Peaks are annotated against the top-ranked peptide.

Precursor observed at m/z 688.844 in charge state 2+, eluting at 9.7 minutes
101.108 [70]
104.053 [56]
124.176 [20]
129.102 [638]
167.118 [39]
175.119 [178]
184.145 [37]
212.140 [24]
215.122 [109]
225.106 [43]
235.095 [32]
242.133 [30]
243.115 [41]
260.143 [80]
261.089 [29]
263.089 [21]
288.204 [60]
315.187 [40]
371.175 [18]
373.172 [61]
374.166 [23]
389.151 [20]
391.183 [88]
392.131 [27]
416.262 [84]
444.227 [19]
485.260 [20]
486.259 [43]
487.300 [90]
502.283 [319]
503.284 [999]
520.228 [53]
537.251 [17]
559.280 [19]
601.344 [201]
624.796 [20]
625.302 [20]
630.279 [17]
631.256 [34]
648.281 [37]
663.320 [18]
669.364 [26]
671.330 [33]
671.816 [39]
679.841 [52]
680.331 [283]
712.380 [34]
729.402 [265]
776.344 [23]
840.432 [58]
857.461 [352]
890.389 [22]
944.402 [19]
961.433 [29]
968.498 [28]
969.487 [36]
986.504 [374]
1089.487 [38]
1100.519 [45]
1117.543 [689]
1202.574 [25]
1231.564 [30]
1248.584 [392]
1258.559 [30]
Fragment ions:
175.119: y(1) +R
288.204: y(2) +I
416.262: y(3) +Q
487.300: y(4) +A
601.344: y(5) +N
729.402: y(6) +Q
857.461: y(7) +Q
986.504: y(8) +E
1117.543: y(9) +M
559.280: y(9)(2+)
1248.584: y(10) +M
624.796: y(10)(2+)
260.143: b(2) +KM
391.183: b(3) +M
520.228: b(4) +E
648.281: b(5) +Q
776.344: b(6) +Q
890.389: b(7) +N
961.433: b(8) +A
1089.487: b(9) +Q
1202.574: b(10) +I
712.380: y(6)-NH3
840.432: y(7)-NH3
968.498: y(8)-H2O
1100.519: y(9)-NH3
1231.564: y(10)-NH3
242.133: b(2)-H2O
243.115: b(2)-NH3
373.172: b(3)-H2O
630.279: b(5)-H2O
631.256: b(5)-NH3
944.402: b(8)-NH3
101.108: a(1)
679.841: precursor-H2O(2+)
680.331: precursor-NH3(2+)
235.095: int MM-CO
261.089: int ME
263.089: int MM
389.151: int MEQ
392.131: int MME
104.053: imm(M)
625.302: y(10)(2+) isotope
Likeliest peptide: KMMEQQNAQIR - 99%
Chemical formula: C55H97N19O18S2
Bonds covered: 10 of 10
Organism: Methanococcus maripaludis

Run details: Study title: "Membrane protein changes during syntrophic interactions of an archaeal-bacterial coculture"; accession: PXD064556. Species listed for the study: Nitratidesulfovibrio vulgaris str. Hildenborough and Methanococcus maripaludis S2. Sample details: treatment: monoculture; material: whole cells; medium: CCMA medium, anaerobic, 37 °C; time: stationary phase. The enzyme used for digestion was trypsin. Peptides were fragmented with HCD and the spectra were recorded on Orbitrap Exploris 480.